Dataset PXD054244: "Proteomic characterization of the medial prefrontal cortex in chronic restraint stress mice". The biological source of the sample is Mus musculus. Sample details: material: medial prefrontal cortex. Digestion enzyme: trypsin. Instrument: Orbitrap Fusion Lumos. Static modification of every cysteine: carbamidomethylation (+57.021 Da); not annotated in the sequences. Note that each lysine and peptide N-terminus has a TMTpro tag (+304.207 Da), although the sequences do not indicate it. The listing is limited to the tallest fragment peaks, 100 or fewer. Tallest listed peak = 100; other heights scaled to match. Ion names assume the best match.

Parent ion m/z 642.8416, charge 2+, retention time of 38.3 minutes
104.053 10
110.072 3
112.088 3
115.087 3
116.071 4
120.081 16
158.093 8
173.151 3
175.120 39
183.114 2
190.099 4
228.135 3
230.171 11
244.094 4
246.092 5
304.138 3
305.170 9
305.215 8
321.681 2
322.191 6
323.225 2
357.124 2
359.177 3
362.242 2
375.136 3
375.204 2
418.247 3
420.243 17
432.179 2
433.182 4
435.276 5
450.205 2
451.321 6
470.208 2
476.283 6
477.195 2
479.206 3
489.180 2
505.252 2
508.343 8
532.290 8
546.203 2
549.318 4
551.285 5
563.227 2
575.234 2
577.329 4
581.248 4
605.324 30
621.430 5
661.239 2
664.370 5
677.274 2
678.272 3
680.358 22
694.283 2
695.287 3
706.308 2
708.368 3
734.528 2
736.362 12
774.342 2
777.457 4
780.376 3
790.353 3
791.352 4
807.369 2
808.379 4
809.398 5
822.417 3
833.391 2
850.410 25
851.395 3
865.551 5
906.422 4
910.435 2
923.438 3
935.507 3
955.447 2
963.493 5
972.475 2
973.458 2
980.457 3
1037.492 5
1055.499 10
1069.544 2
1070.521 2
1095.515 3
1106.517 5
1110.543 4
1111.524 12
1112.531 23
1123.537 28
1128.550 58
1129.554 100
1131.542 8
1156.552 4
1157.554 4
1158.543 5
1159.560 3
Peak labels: y1 at 175.120, b3 at 605.324, b5 at 850.410, y5 at 680.358, imm. F at 120.081, b4 at 736.362, imm. M at 104.053, y4-NH3 at 532.290, y1-NH3 at 158.093, cleaved tag at 305.215, y2 at 322.191, b2 at 476.283, y6 at 809.398, y3 at 435.276, b6 at 963.493, y7-NH3 at 906.422, b7 at 1110.543, a3 at 577.329, y4 at 549.318, NEM internal at 375.136, a4 at 708.368, a5 at 822.417, imm. R-NH3 at 112.088, y7 at 923.438, MNL internal at 359.177, y3-NH3 at 418.247, b5-NH3 at 833.391, b1 at 362.242, NEMN internal at 489.180, NLF internal at 375.204, NEM-H2O internal at 357.124
Best hit: GNEMNLFR
Chance of being right: 0.99
Calculated monoisotopic mass: 1283.6617 Da | Precursor error: +5.4 ppm | Share of listed intensity explained: 35% | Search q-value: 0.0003 | Species: Mus musculus | Measured neutral mass: 1283.669 Da